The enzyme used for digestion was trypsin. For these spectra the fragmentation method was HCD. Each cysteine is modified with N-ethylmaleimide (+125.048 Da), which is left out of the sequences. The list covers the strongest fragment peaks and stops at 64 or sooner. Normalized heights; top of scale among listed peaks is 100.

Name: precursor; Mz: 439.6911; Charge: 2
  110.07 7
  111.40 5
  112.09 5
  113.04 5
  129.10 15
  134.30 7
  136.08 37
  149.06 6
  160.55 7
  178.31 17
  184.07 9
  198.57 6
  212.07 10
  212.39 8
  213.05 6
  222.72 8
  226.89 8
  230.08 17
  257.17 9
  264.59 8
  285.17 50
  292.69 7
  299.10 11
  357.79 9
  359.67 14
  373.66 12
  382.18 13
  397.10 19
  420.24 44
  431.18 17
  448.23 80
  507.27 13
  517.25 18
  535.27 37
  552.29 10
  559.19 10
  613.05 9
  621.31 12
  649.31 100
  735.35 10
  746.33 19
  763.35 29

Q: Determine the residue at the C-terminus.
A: Arginine [R].

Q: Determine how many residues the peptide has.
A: 7 amino acid residues.

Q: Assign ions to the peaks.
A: 448.23 [y3 +SWR], 535.27 [y4 +S], 649.31 [y5 +N], 763.35 [y6 +N], 382.18 [y6^2], 230.08 [b2 +DN], 517.25 [y4-H2O], 746.33 [y6-NH3], 373.66 [y6-NH3^2], 212.07 [b2-H2O], 213.05 [b2-NH3], 431.18 [precursor-NH3^2], 112.09 [immonium R-NH3]

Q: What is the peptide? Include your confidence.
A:
1) DNNSSWR, probable

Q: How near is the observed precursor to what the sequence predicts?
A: Against the calculated m/z of 439.6912, the error is -0.2 ppm.

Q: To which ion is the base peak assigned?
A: The ion at m/z 649.31 is y5, corresponding to the last 5 residues (NSSWR), charge 1+.

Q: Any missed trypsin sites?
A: No.

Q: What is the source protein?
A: RHTO0S06e08548g1_1 (RHTO0S_06e08548g, A0A061AWJ0, Rhodotorula toruloides), residues 70 to 76.